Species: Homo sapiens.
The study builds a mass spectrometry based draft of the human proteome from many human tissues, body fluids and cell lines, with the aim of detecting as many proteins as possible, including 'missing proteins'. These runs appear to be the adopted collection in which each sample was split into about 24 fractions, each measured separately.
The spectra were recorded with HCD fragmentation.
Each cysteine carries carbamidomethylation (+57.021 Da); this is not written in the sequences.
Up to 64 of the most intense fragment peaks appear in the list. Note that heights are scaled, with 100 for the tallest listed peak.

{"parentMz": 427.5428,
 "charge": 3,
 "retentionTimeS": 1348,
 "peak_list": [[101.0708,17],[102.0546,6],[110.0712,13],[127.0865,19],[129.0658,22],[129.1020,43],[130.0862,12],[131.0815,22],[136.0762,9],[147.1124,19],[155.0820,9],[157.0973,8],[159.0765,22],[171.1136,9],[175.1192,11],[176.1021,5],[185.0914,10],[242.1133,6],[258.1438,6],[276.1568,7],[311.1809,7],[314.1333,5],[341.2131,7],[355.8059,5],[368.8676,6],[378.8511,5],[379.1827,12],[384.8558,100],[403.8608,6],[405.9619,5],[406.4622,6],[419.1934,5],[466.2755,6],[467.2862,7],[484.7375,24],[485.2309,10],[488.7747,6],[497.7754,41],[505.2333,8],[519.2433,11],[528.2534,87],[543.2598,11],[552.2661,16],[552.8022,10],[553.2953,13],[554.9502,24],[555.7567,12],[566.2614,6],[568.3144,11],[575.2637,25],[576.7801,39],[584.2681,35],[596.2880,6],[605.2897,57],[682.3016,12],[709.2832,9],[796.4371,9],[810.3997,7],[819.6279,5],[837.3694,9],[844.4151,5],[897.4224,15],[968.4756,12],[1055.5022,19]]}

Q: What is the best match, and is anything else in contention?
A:
#1 AGPSASKNEYEK (0.99)

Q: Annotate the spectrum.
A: y10+++ = 384.8558; y9++ = 528.2534; y11++ = 605.2897; y1-H2O+ = 129.1020; y10++ = 576.7801; y8++ = 484.7375; b2+ = 129.0658; y9+ = 1055.5022; y1+ = 147.1124; a2+ = 101.0708; y7+ = 897.4224; y1-NH3+ = 130.0862; y8+ = 968.4756; y5+ = 682.3016; y9-H2O++ = 519.2433; immonium Y = 136.0762; y6+ = 810.3997; y2+ = 276.1568; y11+++ = 403.8608; immonium E = 102.0546; internal GPS = 242.1133; y2-H2O+ = 258.1438; y11-H2O++ = 596.2880